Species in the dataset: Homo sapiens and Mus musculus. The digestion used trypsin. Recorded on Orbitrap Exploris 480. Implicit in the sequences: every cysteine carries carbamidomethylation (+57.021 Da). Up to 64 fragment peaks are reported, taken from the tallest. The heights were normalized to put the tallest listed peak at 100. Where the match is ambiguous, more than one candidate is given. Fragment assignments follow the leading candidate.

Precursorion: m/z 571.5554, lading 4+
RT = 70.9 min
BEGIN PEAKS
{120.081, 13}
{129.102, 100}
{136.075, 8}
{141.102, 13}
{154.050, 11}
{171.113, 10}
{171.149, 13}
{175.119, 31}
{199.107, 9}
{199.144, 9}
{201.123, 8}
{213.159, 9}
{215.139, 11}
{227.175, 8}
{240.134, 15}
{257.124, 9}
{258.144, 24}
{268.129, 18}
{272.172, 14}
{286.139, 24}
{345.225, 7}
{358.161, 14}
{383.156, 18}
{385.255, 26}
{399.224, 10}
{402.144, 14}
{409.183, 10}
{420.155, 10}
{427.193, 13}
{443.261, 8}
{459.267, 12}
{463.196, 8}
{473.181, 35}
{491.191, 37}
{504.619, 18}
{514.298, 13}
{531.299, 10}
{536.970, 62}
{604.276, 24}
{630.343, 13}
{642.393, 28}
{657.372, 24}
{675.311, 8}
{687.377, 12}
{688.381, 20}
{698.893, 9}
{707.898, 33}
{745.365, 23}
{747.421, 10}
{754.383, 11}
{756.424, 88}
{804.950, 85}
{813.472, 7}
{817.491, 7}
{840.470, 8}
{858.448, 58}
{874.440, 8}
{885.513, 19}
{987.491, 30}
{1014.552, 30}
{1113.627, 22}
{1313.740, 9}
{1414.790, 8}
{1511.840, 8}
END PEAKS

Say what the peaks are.
175.119 y1, 272.172 y2, 385.255 y3, 514.298 y4, 642.393 y5, 885.513 y7, 443.261 y7++, 1014.552 y8, 1113.627 y9, 1313.740 y11, 657.372 y11++, 1414.790 y12, 707.898 y12++, 1511.840 y13, 756.424 y13++, 504.619 y13+++, 804.950 y14++, 536.970 y14+++, 840.470 y15++, 420.155 b5, 491.191 b6, 604.276 b7, 675.311 b8, 698.893 y12-H2O++, 747.421 y13-H2O++, 402.144 b5-H2O, 427.193 b6-CH4SO, 473.181 b6-H2O, 463.196 a6, 171.113 int(PT-CO), 199.107 int(PT), 201.123 int(SL), 213.159 int(LV), 240.134 int(EK-H2O), 257.124 int(GGAA), 258.144 int(EK), 268.129 int(PTS-H2O), 286.139 int(PTS), 399.224 int(PTSL)

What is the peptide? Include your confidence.
SM[Oxidation]GGAAIAPPTSLVEKDKELPR (99%)

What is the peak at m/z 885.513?
The peak at m/z 885.513 is assigned to y7, which represents the last 7 residues (KDKELPR), charge 1+.

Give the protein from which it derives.
Splicing factor 45 (RBM17, Q96I25, Homo sapiens), residues 169 to 190 (shared; other genes: 1).

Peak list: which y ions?
y1, y2, y3, y4, y5, y7, y8, y9, y11, y12, y13, y14 and y15.